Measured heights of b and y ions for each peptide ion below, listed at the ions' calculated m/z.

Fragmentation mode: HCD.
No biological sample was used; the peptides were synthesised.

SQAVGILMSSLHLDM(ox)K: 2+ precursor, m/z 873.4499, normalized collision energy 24
287.14 (999) [b3+], 1190.59 (910) [y10+], 1077.51 (716) [y9+], 946.47 (597) [y8+]
1360.70 (537) [y12+], 294.15 (492) [y2+], 765.90 (477) [y14++], 386.20 (447) [b4+]
556.31 (447) [b6+], 216.10 (418) [b2+], 859.43 (343) [y7+], 659.32 (298) [y5+]
669.39 (298) [b7+], 409.18 (268) [y3+], 443.22 (239) [b5+], 522.26 (239) [y4+]
680.85 (224) [y12++], 730.39 (209) [y13++], 800.43 (209) [b8+], 1452.75 (179) [b14+]
772.40 (149) [y6+], 1224.64 (149) [b12+], 1303.67 (134) [y11+], 1337.72 (134) [b13+]
147.11 (119) [y1+], 1459.76 (119) [y13+], 887.47 (60) [b9+], 1530.80 (45) [y14+]

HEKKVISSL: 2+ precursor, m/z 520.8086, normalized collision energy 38
110.07 (999) [Imm-H], 267.11 (579) [b2+], 219.13 (460) [y2+], 132.10 (290) [y1+]
622.37 (270) [b5+], 368.23 (240) [b6++], 411.75 (230) [b7++], 735.45 (200) [b6+]
523.30 (180) [b4+], 311.69 (140) [b5++], 395.20 (120) [b3+], 455.26 (120) [b8++]
774.51 (110) [y7+], 306.17 (90) [y3+], 822.48 (90) [b7+], 262.15 (70) [b4++]
903.55 (60) [y8+], 646.41 (50) [y6+], 909.52 (30) [b8+]

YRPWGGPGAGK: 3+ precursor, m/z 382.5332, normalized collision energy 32
332.19 (999) [y4+], 215.13 (869) [y5++], 429.25 (699) [y5+], 204.13 (599) [y2+]
717.35 (470) [b6+], 320.17 (430) [b2+], 543.29 (390) [y7+], 275.17 (290) [y3+]
660.33 (210) [b5+], 147.11 (200) [y1+], 486.27 (200) [y6+], 330.67 (150) [b5++]
359.18 (80) [b6++], 491.76 (80) [y10++], 603.30 (80) [b4+], 729.37 (80) [y8+]
243.64 (70) [y6++], 302.16 (50) [b4++], 417.22 (40) [b3+], 413.71 (20) [y9++]
871.42 (20) [b8+]

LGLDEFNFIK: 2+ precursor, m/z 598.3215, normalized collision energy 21
912.45 (999) [y7+], 513.27 (739) [y8++], 1082.55 (629) [y9+], 668.38 (420) [y5+]
797.42 (410) [y6+], 171.11 (330) [b2+], 1025.53 (330) [y8+], 399.22 (320) [b4+]
147.11 (310) [y1+], 284.20 (310) [b3+], 521.31 (180) [y4+], 260.20 (150) [y2+]
528.27 (130) [b5+], 1049.53 (130) [b9+], 541.78 (120) [y9++], 407.27 (100) [y3+]
936.45 (70) [b8+], 675.33 (50) [b6+], 789.38 (30) [b7+], 456.73 (10) [y7++]

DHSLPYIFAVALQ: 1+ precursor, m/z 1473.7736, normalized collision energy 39
253.09 (999) [b2+], 340.13 (968) [b3+], 453.21 (319) [b4+], 713.33 (134) [b6+]
550.26 (72) [b5+], 147.08 (41) [y1+], 826.41 (41) [b7+], 973.48 (41) [b8+]
260.16 (21) [y2+], 1044.51 (21) [b9+]

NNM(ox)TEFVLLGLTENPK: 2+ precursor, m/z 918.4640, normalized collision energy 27
758.40 (999) [y7+], 984.57 (899) [y9+], 871.49 (549) [y8+], 1230.71 (539) [y11+]
1083.64 (460) [y10+], 1460.80 (320) [y13+], 376.13 (270) [b3+], 1359.75 (260) [y12+]
588.30 (220) [y5+], 244.17 (210) [y2+], 229.09 (190) [b2+], 358.21 (130) [y3+]
606.22 (120) [b5+], 701.38 (110) [y6+], 477.18 (100) [b4+], 852.36 (100) [b7+]
753.29 (90) [b6+], 965.44 (90) [b8+], 487.25 (80) [y4+], 1078.52 (60) [b9+]
1607.83 (50) [y14+], 147.11 (30) [y1+], 1135.55 (30) [b10+], 1248.63 (20) [b11+]
804.42 (10) [y14++], 1349.68 (10) [b12+]

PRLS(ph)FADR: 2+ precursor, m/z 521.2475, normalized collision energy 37
175.12 (999) [y1+], 254.16 (300) [b2+], 508.25 (160) [y4+], 361.18 (50) [y3+]
367.25 (40) [b3+]

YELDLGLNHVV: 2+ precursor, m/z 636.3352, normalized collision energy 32
293.11 (999) [b2+], 979.56 (380) [y9+], 638.36 (310) [y6+], 866.47 (280) [y8+]
354.21 (240) [y3+], 751.45 (200) [y7+], 468.26 (150) [y4+], 1108.60 (70) [y10+]
118.09 (60) [y1+], 406.20 (60) [b3+], 581.34 (50) [y5+], 217.15 (40) [y2+]

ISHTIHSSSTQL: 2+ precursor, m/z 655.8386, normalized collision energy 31
590.29 (999) [b11++], 260.16 (500) [y2+], 759.36 (454) [y7+], 338.18 (431) [b3+]
689.37 (431) [b6+], 526.26 (386) [b10++], 535.27 (386) [y5+], 555.78 (375) [y10++]
432.22 (307) [b8++], 439.23 (284) [b4+], 201.12 (272) [b2+], 475.74 (238) [b9++]
776.40 (204) [b7+], 1051.52 (204) [b10+], 973.49 (193) [y9+], 599.30 (182) [y11++]
552.31 (159) [b5+], 132.10 (148) [y1+], 950.47 (148) [b9+], 1110.55 (148) [y10+]
863.44 (136) [b8+]

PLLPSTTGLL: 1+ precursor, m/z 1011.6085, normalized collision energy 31
324.23 (999) [b3+], 211.14 (789) [b2+], 880.51 (689) [b9+], 403.26 (470) [y4+]
767.43 (370) [b8+], 609.36 (350) [b6+], 710.41 (210) [b7+]

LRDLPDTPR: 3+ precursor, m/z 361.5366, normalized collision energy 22
498.30 (999) [b4+], 293.15 (579) [y5++], 488.25 (490) [y4+], 385.22 (440) [b3+]
272.17 (350) [y2+], 373.22 (330) [y3+], 585.30 (200) [y5+], 710.38 (120) [b6+]
298.18 (90) [b5++], 406.22 (60) [b7++], 175.12 (50) [y1+], 193.11 (50) [b3++]
355.70 (50) [b6++], 136.59 (30) [y2++], 249.66 (30) [b4++], 187.11 (20) [y3++]
270.19 (20) [b2+], 485.26 (20) [y8++]